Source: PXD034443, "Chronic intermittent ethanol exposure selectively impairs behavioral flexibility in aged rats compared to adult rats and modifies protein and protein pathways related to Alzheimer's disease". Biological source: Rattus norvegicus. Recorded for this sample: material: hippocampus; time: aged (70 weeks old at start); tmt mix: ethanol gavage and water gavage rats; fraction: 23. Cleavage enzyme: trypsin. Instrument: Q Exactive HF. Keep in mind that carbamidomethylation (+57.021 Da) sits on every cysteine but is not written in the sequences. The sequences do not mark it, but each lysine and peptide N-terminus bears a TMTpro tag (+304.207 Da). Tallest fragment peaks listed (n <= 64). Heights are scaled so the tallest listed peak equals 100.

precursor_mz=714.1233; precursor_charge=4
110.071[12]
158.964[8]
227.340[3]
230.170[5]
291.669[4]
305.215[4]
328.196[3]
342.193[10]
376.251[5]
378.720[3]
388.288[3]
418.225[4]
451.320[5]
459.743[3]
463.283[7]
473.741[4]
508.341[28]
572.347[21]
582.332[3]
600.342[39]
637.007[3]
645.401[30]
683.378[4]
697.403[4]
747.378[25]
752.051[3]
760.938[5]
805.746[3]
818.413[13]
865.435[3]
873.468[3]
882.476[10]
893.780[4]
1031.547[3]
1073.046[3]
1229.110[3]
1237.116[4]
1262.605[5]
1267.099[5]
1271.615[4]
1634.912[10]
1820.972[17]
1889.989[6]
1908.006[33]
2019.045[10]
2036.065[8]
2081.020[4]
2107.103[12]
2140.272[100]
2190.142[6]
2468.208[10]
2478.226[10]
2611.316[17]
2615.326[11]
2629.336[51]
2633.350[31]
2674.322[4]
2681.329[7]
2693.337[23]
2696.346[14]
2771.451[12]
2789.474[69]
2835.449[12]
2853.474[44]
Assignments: {"110.071": "immonium H", "291.669": "b3-H2O^2", "305.215": "cleaved tag", "376.251": "b1", "378.720": "y4-NH3^2", "451.320": "y1", "463.283": "b2", "473.741": "b6^2", "508.341": "y2", "572.347": "a3", "582.332": "b3-H2O", "600.342": "b3", "645.401": "y3", "683.378": "b4-CH4SO", "747.378": "b4", "752.051": "y15^3", "760.938": "y8^2", "818.413": "b5", "873.468": "y10-H2O^2", "882.476": "y10^2", "1031.547": "y6", "1634.912": "y9", "1820.972": "y11", "1889.989": "y12-H2O", "1908.006": "y12", "2019.045": "y13-NH3", "2036.065": "y13", "2081.020": "b14", "2107.103": "y14", "2190.142": "y15-CH4SO", "2478.226": "y17", "2853.474": "precursor"}
Suggested sequence: ASHM(ox)AQSGENGKEEQHGK (99%)
Monoisotopic mass: 2852.4657 Da
Mass error: -0.6 ppm
Explained intensity: 47%
Backbone bonds with an ion: 15 of 17
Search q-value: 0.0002
Source protein: Membrane-bound glycerophospholipid O-acyltransferase 2 (Mboat2, Q3T1J2)
Protein positions: 206-223